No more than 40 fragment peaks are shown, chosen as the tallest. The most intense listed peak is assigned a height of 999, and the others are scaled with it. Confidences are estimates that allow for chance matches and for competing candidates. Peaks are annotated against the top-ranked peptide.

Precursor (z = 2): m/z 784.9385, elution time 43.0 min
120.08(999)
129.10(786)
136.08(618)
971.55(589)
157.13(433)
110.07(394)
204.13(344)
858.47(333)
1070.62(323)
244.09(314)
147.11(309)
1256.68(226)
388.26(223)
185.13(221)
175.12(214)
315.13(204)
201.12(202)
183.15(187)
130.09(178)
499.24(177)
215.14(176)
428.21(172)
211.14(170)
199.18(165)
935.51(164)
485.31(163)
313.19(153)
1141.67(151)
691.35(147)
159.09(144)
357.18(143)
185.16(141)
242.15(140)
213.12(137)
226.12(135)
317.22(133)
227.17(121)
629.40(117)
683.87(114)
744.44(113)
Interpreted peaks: y1 +K (147.11) | y2 +G (204.13) | y3 +L (317.22) | y4 +A (388.26) | y6 +LQ (629.40) | y7 +D (744.44) | y8 +N (858.47) | y9 +L (971.55) | y10 +V (1070.62) | y11 +A (1141.67) | y12 +D (1256.68) | b2 +AI (185.13) | b3 +Q (313.19) | b4 +D (428.21) | b5 +A (499.24) | y1-H2O (129.10) | y1-NH3 (130.09) | y13-H2O++ (683.87) | a2 (157.13) | internal IQ (242.15) | internal QD (244.09) | internal QDA (315.13) | internal IQD (357.18)
Peptide: AIQDAVLNDLQALGK (almost certain, 99%)
Modifications: none | Elemental formula: C68H117N19O23 | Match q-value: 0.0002

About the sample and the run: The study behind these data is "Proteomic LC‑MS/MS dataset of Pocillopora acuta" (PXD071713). The sample was taken from Pocillopora acuta. Recorded for this sample: material: whole larvae (pool of 10); time: stage 4 settler. Digest: trypsin. The instrument in this experiment was Q Exactive HF; ions were fragmented by HCD.